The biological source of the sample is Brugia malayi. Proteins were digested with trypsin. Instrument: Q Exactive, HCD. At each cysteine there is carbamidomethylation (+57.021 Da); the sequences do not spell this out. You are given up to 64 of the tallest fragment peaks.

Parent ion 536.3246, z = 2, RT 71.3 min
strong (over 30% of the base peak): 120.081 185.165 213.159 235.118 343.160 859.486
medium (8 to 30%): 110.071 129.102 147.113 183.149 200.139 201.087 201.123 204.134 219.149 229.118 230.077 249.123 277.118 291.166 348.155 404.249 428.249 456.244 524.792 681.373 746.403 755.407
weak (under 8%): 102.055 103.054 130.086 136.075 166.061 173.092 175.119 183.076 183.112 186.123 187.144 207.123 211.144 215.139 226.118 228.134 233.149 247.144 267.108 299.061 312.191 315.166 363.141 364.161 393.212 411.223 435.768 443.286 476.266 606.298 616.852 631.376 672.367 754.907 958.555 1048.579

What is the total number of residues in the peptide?
10 residues in total.

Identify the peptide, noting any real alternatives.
{"IVLDNIISGK": 0.99}

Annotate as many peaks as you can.
y1	147.113
y2	204.134
y3	291.166
y4	404.249
y6	631.376
y7	746.403
y8	859.486
y9	958.555
b2	213.159
y1-H2O	129.102
y1-NH3	130.086
y2-H2O	186.123
a2	185.165
internal LDN	343.160
internal NIIS	428.249
internal LDNI	456.244

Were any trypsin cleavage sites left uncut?
Zero missed sites.

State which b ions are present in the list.
b2.

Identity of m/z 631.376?
That peak, m/z 631.376, is y6: the last 6 residues (NIISGK), charge 1+.

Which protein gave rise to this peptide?
Bm2028, isoform f; Bm2028, isoform g (Bma-clp-1.1, A0A4E9F8K5), residues 370 to 379; the same sequence is also encoded elsewhere (other genes: 3).